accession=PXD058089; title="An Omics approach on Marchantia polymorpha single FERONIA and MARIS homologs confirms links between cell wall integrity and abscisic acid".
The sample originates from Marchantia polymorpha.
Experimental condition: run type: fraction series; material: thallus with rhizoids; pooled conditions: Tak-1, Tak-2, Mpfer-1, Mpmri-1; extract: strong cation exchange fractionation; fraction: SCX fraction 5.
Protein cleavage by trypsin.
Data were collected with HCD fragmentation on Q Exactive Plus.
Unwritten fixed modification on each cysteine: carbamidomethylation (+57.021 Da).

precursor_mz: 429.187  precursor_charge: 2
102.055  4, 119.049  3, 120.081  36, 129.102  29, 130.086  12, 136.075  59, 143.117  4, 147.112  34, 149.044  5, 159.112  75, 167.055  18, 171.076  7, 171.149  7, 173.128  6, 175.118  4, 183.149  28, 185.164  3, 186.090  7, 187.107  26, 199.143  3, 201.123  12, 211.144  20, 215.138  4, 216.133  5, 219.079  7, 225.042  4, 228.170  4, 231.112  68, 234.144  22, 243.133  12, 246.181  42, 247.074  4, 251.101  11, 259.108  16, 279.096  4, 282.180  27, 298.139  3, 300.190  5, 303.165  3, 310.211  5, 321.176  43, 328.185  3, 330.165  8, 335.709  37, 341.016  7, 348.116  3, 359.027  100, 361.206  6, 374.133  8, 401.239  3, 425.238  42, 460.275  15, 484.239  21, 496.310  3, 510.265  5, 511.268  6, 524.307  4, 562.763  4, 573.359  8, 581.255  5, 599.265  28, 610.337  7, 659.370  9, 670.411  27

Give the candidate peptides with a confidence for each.
1) (-17.03)-QFDYSSK	near certain

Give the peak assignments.
120.08 is Imm-F; 129.10 is y1-H2O; 130.09 is y1-NH3; 136.08 is Imm-Y; 147.11 is y1; 216.13 is y2-H2O; 231.11 is a2; 234.14 is y2; 259.11 is b2; 303.17 is y3-H2O; 321.18 is y3; 374.13 is b3; 484.24 is y4; 581.26 is y5-H2O; 599.27 is y5

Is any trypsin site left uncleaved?
None.

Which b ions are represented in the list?
b2 and b3.

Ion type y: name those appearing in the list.
y1, y2, y3, y4 and y5.